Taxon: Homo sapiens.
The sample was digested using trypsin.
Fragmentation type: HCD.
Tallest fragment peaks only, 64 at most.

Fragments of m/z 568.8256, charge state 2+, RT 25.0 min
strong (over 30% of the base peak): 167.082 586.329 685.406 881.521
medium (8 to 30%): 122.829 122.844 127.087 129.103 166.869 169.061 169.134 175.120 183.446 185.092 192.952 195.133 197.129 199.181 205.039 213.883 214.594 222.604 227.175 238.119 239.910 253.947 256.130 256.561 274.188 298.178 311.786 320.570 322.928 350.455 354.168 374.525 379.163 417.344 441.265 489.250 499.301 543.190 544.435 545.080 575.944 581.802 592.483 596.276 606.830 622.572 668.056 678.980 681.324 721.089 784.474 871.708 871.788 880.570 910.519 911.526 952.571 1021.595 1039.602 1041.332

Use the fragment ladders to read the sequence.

The precursor appears at m/z 568.8256 with charge 2+; its neutral mass is 1135.637 Da.

y series | from C-terminus | start H2O + H+ (19.018):
y1 175.120: +156.102 = R
y2 274.188: +99.068 = V
y 499.301: +225.113 = maybe P + Q; order not shown
y 586.329: +87.028 = S
y 685.406: +99.077 = V
y 784.474: +99.068 = V
y 881.521: +97.047 = P
y 952.571: +71.050 = A
y 1039.602: +87.031 = S
Spacing between the final y ion and MH+: 97.04 = P

b ions: N-terminus first, starting mass one proton (1.007):
b2 185.092: +184.085 = maybe P + S; order not shown
b3 256.130: +71.038 = A

Putting the steps together: PSAPVVS[225.113 Da]VR. This is not a full sequence.

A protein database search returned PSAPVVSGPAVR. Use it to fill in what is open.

GPA weighs 225.111, for the gap of 225.113.
Whole peptide: calculated 1135.635 Da, measured 1135.637.

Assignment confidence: confident
Explained peaks: 175.120 (y1), 274.188 (y2), 499.301 (y5), 586.329 (y6), 685.406 (y7), 784.474 (y8), 881.521 (y9), 441.265 (y9++), 952.571 (y10), 1039.602 (y11), 185.092 (b2), 256.130 (b3), 1021.595 (y11-H2O), 167.082 (b2-H2O), 238.119 (b3-H2O), 169.134 (PV-CO internal), 197.129 (PV internal)